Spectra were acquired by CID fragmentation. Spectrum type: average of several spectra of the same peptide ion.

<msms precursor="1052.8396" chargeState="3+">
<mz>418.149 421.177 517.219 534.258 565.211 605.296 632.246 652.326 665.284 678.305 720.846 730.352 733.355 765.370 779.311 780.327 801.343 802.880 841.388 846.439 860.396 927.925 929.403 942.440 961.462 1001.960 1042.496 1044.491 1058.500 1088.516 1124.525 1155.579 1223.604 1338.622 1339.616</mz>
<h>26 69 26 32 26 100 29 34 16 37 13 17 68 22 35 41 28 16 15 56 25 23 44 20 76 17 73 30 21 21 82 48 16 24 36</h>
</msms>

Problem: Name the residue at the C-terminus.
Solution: It is lysine (K).

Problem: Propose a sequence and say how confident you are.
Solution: {"TLPDGSTEQILFSSAGDVDVYDLQALC[Carbamidomethyl]NK": 0.99}

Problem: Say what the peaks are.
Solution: 421.177 is y3; 534.258 is y4; 605.296 is y5; 733.355 is y6; 801.343 is b8; 846.439 is y7; 927.925 is y17++; 929.403 is b9; 961.462 is y8; 1042.496 is b10; 1124.525 is y9; 1155.579 is b11; 1223.604 is y10; 1338.622 is y11; 1339.616 is y11 isotope

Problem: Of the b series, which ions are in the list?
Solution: b8, b9, b10 and b11.

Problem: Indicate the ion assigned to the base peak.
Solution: At m/z 605.296: y5, corresponding to the last 5 residues (ALCNK), charge 1+.

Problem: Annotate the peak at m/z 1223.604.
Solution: m/z 1223.604 is labelled y10, which refers to the last 10 residues (VYDLQALCNK), charge 1+.